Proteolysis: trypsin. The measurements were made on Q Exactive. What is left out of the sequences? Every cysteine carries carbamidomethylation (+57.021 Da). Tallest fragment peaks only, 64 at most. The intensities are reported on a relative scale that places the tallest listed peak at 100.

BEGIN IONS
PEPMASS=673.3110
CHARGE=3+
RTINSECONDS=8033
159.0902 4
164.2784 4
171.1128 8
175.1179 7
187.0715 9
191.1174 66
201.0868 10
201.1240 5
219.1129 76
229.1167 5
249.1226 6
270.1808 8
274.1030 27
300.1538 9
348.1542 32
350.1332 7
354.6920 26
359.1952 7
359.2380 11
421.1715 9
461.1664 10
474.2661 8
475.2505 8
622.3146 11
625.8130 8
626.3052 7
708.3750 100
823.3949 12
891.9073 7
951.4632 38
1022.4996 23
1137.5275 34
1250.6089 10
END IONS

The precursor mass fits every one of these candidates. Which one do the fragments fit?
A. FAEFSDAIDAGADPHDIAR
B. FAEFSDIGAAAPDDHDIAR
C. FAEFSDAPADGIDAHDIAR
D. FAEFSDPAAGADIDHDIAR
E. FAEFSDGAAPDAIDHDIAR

Choice A, FAEFSDAIDAGADPHDIAR.

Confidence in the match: 99%
Matched peaks:
mz,ion
708.3750,y6
219.1129,b2
191.1174,a2
951.4632,y9
1137.5275,y11
348.1542,b3
274.1030,SDA internal
354.6920,y6++
1022.4996,y10
823.3949,y7
359.2380,y3
1250.6089,y12
201.0868,AE internal
300.1538,DAI internal
187.0715,DA internal
421.1715,FSDA internal
625.8130,y12++
474.2661,y4
891.9073,y17-NH3++
175.1179,y1
350.1332,FSD internal
229.1167,ID internal
201.1240,ID-CO internal